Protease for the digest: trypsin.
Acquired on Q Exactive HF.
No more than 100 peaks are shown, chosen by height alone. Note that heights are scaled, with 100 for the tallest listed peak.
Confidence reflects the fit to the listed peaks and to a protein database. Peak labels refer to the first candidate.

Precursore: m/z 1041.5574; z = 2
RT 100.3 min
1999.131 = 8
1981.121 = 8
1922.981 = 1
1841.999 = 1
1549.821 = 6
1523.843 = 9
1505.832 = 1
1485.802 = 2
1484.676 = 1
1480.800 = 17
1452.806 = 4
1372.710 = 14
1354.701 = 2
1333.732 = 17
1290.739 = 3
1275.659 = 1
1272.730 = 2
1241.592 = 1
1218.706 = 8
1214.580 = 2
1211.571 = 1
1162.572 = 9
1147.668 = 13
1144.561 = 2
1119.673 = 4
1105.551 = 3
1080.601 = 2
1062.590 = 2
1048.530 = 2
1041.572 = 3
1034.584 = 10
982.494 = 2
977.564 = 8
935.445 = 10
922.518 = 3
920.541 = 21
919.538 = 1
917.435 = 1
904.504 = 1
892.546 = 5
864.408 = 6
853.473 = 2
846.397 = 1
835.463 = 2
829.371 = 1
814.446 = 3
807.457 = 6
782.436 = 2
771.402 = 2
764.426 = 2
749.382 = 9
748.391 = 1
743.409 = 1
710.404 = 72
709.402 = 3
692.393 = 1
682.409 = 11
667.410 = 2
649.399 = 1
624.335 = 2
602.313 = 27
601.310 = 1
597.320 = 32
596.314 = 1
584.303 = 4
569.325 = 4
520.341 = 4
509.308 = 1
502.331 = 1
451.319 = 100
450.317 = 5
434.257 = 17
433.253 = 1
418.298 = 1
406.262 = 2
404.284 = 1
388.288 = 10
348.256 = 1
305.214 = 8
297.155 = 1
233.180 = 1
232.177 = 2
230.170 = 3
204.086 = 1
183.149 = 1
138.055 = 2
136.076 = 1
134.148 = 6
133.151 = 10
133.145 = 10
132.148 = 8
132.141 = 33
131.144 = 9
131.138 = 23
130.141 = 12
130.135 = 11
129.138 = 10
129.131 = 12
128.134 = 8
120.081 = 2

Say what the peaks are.
451.319 (y1+), 710.404 (b3+), 132.141 (reporter ion), 597.320 (b2+), 602.313 (y2+), 131.138 (reporter ion), 920.541 (b5+), 434.257 (b1+), 1480.800 (b11+), 1333.732 (b10+), 1372.710 (y10+), 1147.668 (b8+), 130.141 (reporter ion), 129.131 (reporter ion), 130.135 (reporter ion), 682.409 (a3+), 935.445 (y5+), 133.151 (reporter ion), 133.145 (reporter ion), 129.138 (reporter ion), 1034.584 (b7+), 749.382 (y3+), 1162.572 (y8+), 131.144 (reporter ion), 305.214 (intact tag), 128.134 (reporter ion), 132.148 (reporter ion), 1218.706 (b9+), 977.564 (b6+), 864.408 (y4+), 807.457 (b4+), 134.148 (reporter ion), 892.546 (a5+), 569.325 (a2+), 584.303 (y2-H2O+), 1452.806 (a11+), 1119.673 (a8+), 1105.551 (y7+), 1048.530 (y6+), 406.262 (a1+), 1354.701 (y10-H2O+), 1144.561 (y8-H2O+), 120.081 (F immonium), 1485.802 (y11+), 917.435 (y5-H2O+), 692.393 (b3-H2O+), 846.397 (y4-H2O+), 509.308 (PIGGLA internal), 1275.659 (y9+), 136.076 (Y immonium)

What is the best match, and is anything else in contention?
- [+304.2071]-EYLPIGGLADFC[+47.9847]K[+304.2071] - 0.90

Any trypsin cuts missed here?
None.

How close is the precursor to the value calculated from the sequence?
Referenced to the computed m/z of 1041.5573, the error is +0.1 ppm.

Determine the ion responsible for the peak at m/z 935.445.
Ion: y5+. m/z: 935.445. Corresponds to the last 5 residues (ADFCK), charge 1+.

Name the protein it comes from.
Aspartate aminotransferase, mitochondrial (Got2, P00507), residues 95 to 107; it is shared, with other genes numbering 1.